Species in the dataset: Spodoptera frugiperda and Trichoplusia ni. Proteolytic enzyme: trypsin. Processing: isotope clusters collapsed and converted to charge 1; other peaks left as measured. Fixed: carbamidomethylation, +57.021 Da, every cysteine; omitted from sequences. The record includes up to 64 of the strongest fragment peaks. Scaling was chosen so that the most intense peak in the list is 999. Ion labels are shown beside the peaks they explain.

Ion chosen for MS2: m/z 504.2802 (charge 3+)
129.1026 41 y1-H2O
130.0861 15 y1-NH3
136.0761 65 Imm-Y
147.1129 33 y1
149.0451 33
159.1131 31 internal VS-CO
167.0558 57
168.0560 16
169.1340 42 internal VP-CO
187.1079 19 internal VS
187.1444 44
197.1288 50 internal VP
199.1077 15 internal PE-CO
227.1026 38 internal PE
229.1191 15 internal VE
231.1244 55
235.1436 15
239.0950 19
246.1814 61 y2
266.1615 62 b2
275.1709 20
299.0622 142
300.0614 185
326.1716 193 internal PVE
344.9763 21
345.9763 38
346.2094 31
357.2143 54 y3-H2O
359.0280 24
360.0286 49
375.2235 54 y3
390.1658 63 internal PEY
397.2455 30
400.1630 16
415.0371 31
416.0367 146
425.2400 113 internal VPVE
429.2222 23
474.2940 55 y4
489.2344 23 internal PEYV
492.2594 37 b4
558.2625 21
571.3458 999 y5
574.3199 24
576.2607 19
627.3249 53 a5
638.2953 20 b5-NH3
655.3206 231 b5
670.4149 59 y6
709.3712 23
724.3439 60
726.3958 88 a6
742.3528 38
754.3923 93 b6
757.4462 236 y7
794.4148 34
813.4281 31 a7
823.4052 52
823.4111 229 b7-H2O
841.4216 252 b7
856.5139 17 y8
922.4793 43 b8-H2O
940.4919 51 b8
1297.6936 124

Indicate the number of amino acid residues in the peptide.
Length: 13 residues.

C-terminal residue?
K, that is, lysine.

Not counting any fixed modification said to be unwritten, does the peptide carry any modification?
No, nothing to report.

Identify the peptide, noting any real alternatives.
KHPEYVSVPVEVK
Posterior probability: 0.99

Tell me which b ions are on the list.
b2, b4, b5, b6, b7 and b8.